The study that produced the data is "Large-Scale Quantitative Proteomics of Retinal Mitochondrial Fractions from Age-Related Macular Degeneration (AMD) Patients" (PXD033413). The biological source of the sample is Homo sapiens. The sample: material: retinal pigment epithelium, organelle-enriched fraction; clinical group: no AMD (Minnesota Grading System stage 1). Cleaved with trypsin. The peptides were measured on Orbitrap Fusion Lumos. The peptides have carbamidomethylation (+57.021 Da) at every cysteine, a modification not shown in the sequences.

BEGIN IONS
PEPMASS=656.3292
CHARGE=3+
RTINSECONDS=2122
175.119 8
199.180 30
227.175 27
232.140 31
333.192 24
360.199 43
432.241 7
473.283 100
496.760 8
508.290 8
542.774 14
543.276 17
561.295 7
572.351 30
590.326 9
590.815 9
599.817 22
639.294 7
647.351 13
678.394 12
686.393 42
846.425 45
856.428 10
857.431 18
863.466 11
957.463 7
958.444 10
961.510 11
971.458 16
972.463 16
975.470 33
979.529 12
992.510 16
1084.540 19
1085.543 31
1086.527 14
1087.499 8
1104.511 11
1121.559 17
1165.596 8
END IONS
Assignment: EKLHAVNAEECNVLQGR (very strong)
Calculated monoisotopic mass: 1965.9691 Da | Intensity explained: 56% | Bond coverage: 11 of 16 | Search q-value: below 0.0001 | Measured neutral mass: 1965.966 Da | Order not fixed by the main ion series: E1-H4, A5-V6, N7-A8
What each peak is: 175.119 (y1), 232.140 (y2), 360.199 (y3), 432.241 (b8²⁺), 473.283 (y4), 496.760 (b9²⁺), 508.290 (b4), 572.351 (y5), 678.394 (b6), 686.393 (y6), 846.425 (y7), 863.466 (b8), 957.463 (y8-H2O), 958.444 (y8-NH3), 975.470 (y8), 992.510 (b9), 1104.511 (y9), 1121.559 (b10)
Probably mixed in: ILLDHEKEWK, charge 2, m/z 655.86; its peaks: 227.175 (b2), 333.192 (y2), 590.326 (y4), 856.428 (y6), 971.458 (y7), 1084.540 (y8)